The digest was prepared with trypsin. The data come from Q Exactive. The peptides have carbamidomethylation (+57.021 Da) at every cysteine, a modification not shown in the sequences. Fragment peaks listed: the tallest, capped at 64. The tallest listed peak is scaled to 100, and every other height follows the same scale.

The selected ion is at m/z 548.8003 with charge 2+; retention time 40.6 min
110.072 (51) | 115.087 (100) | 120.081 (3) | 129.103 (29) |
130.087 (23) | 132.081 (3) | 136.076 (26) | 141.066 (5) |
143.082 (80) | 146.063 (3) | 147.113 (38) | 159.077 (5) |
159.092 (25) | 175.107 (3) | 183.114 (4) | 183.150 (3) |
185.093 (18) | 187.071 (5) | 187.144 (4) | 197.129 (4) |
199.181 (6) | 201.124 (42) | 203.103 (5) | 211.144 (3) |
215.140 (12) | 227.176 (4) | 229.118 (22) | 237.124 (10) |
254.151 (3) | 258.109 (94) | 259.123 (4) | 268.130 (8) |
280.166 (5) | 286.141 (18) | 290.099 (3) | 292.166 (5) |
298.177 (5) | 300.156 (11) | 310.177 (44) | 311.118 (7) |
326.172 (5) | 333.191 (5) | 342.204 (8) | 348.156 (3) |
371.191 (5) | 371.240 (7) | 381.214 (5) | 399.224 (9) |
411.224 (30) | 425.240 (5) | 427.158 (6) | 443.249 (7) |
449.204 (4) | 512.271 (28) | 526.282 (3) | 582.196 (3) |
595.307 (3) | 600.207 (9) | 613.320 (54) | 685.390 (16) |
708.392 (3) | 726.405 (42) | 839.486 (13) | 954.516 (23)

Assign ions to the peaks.
a2+ 115.087; y1-H2O+ 129.103; y1-NH3+ 130.087; imm Y 136.076; b2+ 143.082; y1+ 147.113; internal AD-CO 159.077; internal TT-CO 175.107; internal TT-H2O 185.093; internal AD 187.071; internal LT-CO 187.144; internal LT-H2O 197.129; internal LL-CO 199.181; internal DL-CO 201.124; internal TT 203.103; internal LT 215.140; internal LL 227.176; internal DL 229.118; b3+ 258.109; y2-H2O+ 292.166; internal ADL 300.156; y2+ 310.177; internal DLL 342.204; b4+ 371.191; y3+ 411.224; internal DLLT 443.249; y4+ 512.271; y5-H2O+ 595.307; y5+ 613.320; y6-H2O+ 708.392; y6+ 726.405; y7+ 839.486; y8+ 954.516

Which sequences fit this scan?
  AADLLTTTYK [99%]

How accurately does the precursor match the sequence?
+4.4 ppm, based on a calculated m/z of 548.7979.

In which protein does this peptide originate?
Leucine-rich repeat domain-containing protein (TPHV1_130036, A0A0B7GRF2, Treponema phagedenis), residues 387 to 396; the same sequence is also encoded elsewhere (other genes: 2).